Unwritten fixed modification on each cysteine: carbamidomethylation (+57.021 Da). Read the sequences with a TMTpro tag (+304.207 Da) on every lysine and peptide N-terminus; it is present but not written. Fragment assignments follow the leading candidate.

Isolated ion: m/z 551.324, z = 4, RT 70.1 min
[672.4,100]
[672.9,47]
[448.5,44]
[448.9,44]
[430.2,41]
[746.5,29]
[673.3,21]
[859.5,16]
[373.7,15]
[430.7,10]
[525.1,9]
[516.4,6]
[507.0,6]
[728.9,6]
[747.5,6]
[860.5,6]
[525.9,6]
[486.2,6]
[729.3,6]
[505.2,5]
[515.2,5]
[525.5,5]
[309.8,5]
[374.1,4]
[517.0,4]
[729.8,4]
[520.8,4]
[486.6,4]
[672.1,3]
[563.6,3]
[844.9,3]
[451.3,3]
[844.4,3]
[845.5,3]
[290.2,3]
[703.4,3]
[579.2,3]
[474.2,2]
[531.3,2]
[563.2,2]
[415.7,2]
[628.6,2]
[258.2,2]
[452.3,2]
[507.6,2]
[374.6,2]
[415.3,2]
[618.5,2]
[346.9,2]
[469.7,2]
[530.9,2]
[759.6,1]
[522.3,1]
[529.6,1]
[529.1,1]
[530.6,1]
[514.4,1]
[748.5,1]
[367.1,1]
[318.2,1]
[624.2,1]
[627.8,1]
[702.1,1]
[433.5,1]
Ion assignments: y5 (515.2); y10 2+ (672.4); y10 3+ (448.5); b4 (746.5); b4 2+ (373.7); b5 +I (859.5); b5 2+ (430.2); b4 iso1 (747.5); b5 iso1 (860.5)
Top hit: AEIQIPADIKPADGR [99%]
Mods: only the fixed ones
Formula: C85[13C]14H166N22[15N]4O29
Monoisotopic mass: 2201.2665 Da
Matched intensity: 49%
Protein: Phosphoserine aminotransferase (serC, A0A291QAX7)
Position in protein: 2-16
Species: Streptomyces formicae

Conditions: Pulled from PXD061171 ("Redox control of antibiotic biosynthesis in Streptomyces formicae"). The analysed material came from Streptomyces formicae. The proteins were cleaved with trypsin. Setup: Orbitrap Eclipse, CID. MS2 resolution: low (0.5 m/z tolerance).